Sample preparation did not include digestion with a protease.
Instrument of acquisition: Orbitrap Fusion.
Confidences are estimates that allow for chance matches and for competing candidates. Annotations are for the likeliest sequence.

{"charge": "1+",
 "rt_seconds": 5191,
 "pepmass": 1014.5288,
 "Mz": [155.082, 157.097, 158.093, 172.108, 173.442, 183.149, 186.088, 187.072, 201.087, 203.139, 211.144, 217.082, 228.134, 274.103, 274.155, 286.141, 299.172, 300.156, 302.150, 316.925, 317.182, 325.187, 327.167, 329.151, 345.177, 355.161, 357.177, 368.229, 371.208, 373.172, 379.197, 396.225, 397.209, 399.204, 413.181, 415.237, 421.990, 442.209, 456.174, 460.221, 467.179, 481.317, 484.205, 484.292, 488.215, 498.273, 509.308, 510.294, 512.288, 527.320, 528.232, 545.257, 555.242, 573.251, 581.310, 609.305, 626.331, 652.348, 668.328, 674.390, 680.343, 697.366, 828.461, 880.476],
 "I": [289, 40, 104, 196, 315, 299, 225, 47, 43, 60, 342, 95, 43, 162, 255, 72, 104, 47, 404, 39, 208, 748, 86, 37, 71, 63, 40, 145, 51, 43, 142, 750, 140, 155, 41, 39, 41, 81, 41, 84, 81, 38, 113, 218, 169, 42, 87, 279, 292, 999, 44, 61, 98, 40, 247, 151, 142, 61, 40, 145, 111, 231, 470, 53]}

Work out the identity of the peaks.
[(527.320, "y5"), (396.225, "int PLNA"), (325.187, "int PLN"), (828.461, "y8"), (302.150, "int PGF"), (512.288, "int PGFPL"), (510.294, "y5-NH3"), (317.182, "y3"), (488.215, "b5"), (399.204, "int PGFP"), (674.390, "y6"), (626.331, "int PGFPLN"), (680.343, "b7-H2O"), (299.172, "y3-H2O"), (460.221, "a5"), (203.139, "y2"), (187.072, "b2"), (415.237, "int GFPL")]

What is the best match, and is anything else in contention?
GEPGFPLNAI (confidence 99%)

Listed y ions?
y2, y3, y5, y6 and y8.

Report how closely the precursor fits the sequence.
m/z calculated: 1014.5255. Resulting error: +3.3 ppm.